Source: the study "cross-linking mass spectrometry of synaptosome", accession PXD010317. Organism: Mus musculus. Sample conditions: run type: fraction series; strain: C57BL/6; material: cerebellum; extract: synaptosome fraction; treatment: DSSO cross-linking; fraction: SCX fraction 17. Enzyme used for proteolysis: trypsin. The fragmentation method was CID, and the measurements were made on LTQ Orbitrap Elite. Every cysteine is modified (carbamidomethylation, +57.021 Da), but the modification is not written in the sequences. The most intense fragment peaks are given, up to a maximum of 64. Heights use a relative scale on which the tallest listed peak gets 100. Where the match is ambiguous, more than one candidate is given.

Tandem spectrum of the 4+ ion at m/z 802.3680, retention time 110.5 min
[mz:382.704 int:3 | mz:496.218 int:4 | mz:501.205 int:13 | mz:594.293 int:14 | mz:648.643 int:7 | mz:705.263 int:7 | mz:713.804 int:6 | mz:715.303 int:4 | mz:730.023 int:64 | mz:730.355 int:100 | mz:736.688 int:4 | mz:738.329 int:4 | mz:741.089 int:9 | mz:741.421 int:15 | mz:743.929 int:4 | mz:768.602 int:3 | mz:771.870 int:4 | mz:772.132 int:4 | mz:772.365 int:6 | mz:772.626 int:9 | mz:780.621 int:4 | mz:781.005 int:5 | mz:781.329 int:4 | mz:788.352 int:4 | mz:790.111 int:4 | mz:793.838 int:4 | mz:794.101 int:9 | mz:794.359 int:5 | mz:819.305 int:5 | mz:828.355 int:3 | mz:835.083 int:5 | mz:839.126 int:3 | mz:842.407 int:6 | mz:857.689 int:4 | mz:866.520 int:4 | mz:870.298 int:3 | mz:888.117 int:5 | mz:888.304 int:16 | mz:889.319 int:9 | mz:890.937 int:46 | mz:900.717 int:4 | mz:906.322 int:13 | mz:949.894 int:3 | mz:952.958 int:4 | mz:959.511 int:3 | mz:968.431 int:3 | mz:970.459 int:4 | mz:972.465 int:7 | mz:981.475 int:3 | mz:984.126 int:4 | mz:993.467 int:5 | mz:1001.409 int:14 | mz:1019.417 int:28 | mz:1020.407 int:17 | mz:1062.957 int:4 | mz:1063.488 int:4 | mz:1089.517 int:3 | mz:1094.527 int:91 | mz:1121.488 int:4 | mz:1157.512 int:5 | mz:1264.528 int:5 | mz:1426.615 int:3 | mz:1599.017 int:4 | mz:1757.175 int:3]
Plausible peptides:
- TEDQACGGSLPFYPFVEDEPVDQGHRQK (probable, 90%)
PTMs: only the fixed ones; Formula: C139H204N38O48S; Theoretical neutral mass: 3205.4411 Da; Mass error: +0.6 ppm; Intensity explained: 63%; Protein: SID1 transmembrane family member 2 (Sidt2, Q8CIF6); Protein positions: 251-278; Residues whose order the peaks leave open: T1-C6, P11-F12, F15-K28
Peaks accounted for: 594.293 y15(3+), 648.643 y16(3+), 705.263 b6, 730.023 y18(3+), 730.355 y18(3+) isotope, 819.305 b8, 842.407 y14(2+), 888.304 b9-H2O, 890.937 y15(2+), 906.322 b9, 972.465 y16(2+), 1001.409 b10-H2O, 1019.417 b10, 1094.527 y18(2+), 1426.615 b13